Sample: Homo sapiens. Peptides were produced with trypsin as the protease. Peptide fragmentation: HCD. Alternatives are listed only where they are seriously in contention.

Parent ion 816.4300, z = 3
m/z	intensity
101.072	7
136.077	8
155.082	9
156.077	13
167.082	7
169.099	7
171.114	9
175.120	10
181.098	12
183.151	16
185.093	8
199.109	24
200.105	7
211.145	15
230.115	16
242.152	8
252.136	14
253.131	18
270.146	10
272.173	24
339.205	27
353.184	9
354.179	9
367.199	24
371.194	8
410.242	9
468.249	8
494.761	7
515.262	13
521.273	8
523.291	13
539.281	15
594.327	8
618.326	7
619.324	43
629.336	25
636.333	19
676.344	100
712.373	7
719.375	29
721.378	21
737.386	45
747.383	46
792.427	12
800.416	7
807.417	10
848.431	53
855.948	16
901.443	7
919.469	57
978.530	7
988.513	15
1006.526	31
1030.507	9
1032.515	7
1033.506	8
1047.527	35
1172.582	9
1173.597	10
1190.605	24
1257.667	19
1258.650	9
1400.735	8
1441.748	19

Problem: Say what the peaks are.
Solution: 175.120 y(1), 272.173 y(2), 619.324 y(5), 676.344 y(6), 747.383 y(7), 848.431 y(8), 919.469 y(9), 1047.527 y(10), 1257.667 y(12), 629.336 y(12)^2, 1441.748 y(14), 721.378 y(14)^2, 807.417 y(16)^2, 855.948 y(17)^2, 199.109 b(2), 367.199 b(4), 636.333 b(7), 737.386 b(8), 1006.526 b(11), 1190.605 b(13), 1030.507 y(10)-17, 515.262 y(10)-18^2, 712.373 y(14)-18^2, 181.098 b(2)-18, 618.326 b(7)-18, 719.375 b(8)-18, 988.513 b(11)-18, 171.114 a(2), 339.205 a(4), 978.530 a(11), 155.082 internal GP, 167.082 internal PS-18, 169.099 internal PA, 183.151 internal PL-28, 185.093 internal PS, 200.105 internal QA, 211.145 internal PL, 230.115 internal TAG, 242.152 internal LQ, 252.136 internal TPA-18, 270.146 internal TPA, 353.184 internal APSP, 371.194 internal PTAT, 410.242 internal PLQA, 468.249 internal PTATP, 523.291 internal PSPLQ, 594.327 internal PSPLQA, 101.072 immonium Q, 136.077 immonium Y

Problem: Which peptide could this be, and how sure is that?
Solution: PTPAPTATPTAPSPLQATAGPSYPR
How sure: 0.99

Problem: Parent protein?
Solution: Pyruvate dehydrogenase protein X component, mitochondrial (PDHX, O00330), residues 233 to 257.

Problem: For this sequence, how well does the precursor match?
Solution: The computed m/z is 816.4237; the error is therefore +7.7 ppm.